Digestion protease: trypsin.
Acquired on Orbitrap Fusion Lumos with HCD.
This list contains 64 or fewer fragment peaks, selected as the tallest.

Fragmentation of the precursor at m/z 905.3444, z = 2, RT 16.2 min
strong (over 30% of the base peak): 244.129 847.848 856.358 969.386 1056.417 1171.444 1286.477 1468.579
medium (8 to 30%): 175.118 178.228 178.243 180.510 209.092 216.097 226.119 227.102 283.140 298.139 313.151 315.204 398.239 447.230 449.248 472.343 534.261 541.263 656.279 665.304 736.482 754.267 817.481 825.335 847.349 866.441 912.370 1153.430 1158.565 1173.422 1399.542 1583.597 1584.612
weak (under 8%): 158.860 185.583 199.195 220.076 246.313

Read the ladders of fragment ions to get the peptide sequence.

Taking the precursor at m/z 905.3444 with its charge of 2+, we get a neutral mass of 1808.674 Da.

Starting from water plus a proton (19.018), the y series reads from the C-terminus:
y1 175.118: +156.100 = R
y ion 447.230: +272.112 = unidentified residues
y ion 534.261: +87.031 = S
y ion 665.304: +131.043 = M
y ion 825.335: +160.031 = C(+57.02)
y ion 912.370: +87.035 = S
y ion 969.386: +57.016 = G
y ion 1056.417: +87.031 = S
y ion 1171.444: +115.027 = D
y ion 1286.477: +115.033 = D
y ion 1399.542: +113.065 = L/I
How far from the last y ion to MH+? 410.14 = unidentified residues

b-ion ladder, read starting at the N-terminus, from a single proton (1.007):
b2 244.129: +243.122 = maybe D + K, or R + S; order not shown
b ion 754.267: +510.138 = unidentified residues

Across the two ladders, b 244.129 to the complement of y 1399.542: 167.02 = S(+79.97)

These steps get as far as [243.122 Da]S(ph)LDDSGSC(cam)MS[272.112 Da]R, leaving the gaps open. L = Leu or Ile.

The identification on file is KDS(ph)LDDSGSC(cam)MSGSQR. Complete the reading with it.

The gap of 243.122 is KD, calculated 243.122.
The gap of 272.112 is GSQ, calculated 272.112.
The peptide's calculated mass is 1808.671 Da.

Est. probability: 98%
Peak assignments:
175.118,y1
447.230,y4
534.261,y5
665.304,y6
825.335,y7
912.370,y8
969.386,y9
1056.417,y10
1171.444,y11
1286.477,y12
1399.542,y13
244.129,b2
754.267,b6
1153.430,y11-H2O
1468.579,y14-H3PO4
1583.597,y15-H3PO4
226.119,b2-H2O
227.102,b2-NH3
313.151,b3-H3PO4
541.263,b5-H3PO4
656.279,b6-H3PO4
856.358,p-H3PO4(2+)
216.097,internal SQ
1584.612,y15-H3PO4 13C